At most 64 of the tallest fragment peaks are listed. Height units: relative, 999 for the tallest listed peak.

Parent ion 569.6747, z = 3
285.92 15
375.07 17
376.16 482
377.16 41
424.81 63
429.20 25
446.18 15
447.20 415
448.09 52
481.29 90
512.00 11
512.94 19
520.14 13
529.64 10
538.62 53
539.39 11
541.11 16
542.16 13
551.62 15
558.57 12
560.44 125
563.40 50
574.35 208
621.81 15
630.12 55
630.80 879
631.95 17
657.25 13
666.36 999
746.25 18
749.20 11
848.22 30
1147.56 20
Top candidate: [+229.1629]-GFSIDVLDALAK[+229.1629] (prob. 0.99)
Modifications: a TMT 6/10/11-plex tag on the N-terminus and a TMT 6/10/11-plex tag on K12
Elemental formula: C73[13C]8H133N15[15N]2O22
Precursor error: +0.1 ppm
Backbone bonds with an ion: 6 of 11
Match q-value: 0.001
Source protein: Glutamate receptor ionotropic, delta-1 (Grid1, Q61627)
Location: 465-476
Stretches of unproven order: G1-V6
Fragment assignments: 376.16 -> y1, 377.16 -> y1 13C, 424.81 -> b6 2+, 429.20 -> y2-H2O, 447.20 -> y2, 448.09 -> y2 13C, 481.29 -> b7 2+, 538.62 -> b8 2+, 560.44 -> y3, 574.35 -> b9 2+, 630.80 -> b10 2+, 666.36 -> b11 2+, 848.22 -> b6, 1147.56 -> b9

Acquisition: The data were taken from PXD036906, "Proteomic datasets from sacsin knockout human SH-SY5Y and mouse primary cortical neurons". The biological source of the sample is Mus musculus. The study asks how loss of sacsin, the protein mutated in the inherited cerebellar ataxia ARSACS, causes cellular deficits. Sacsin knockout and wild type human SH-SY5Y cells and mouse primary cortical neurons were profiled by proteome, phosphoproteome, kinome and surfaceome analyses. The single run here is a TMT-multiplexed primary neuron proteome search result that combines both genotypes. Enzymatic digestion was performed using trypsin. Precursor fragmentation: CID. Fragments were measured at unit resolution, so match them within 0.5 m/z.